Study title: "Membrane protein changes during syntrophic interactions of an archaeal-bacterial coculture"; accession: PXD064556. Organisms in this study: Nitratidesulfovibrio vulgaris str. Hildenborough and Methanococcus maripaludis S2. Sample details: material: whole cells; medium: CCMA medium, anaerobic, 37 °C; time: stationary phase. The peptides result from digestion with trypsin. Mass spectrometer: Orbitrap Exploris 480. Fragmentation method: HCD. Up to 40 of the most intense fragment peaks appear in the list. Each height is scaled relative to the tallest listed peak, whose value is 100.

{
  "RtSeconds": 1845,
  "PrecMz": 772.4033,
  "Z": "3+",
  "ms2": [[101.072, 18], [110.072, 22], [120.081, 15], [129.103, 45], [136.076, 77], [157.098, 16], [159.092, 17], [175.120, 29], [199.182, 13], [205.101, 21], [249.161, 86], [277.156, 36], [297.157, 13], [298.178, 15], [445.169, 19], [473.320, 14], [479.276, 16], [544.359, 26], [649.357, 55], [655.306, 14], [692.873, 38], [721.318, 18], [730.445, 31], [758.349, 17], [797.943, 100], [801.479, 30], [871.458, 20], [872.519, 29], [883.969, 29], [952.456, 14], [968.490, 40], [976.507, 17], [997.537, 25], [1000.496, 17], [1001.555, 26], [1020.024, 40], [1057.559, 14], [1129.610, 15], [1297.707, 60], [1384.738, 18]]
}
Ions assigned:
175.12,y1
473.32,y4
544.36,y5
730.45,y6
801.48,y7
872.52,y8
1001.56,y9
1129.61,y10
1297.71,y12
649.36,y12++
1384.74,y13
692.87,y13++
797.94,y15++
883.97,y17++
976.51,y19++
1020.02,y20++
277.16,b2
721.32,b7
249.16,a2
297.16,int(PAQ)
298.18,int(PLS)
101.07,immonium Q
136.08,immonium Y
159.09,immonium W
Sequence: YLSGQGDPLSPAQEAAWAAVKR (almost certain)
PTMs: none; Chemical formula: C103H159N29O32; Mass error: +7.5 ppm; Share of listed intensity explained: 72%; Bonds covered: 14 of 21; Taxon: Nitratidesulfovibrio vulgaris; Neutral mass: 2314.188 Da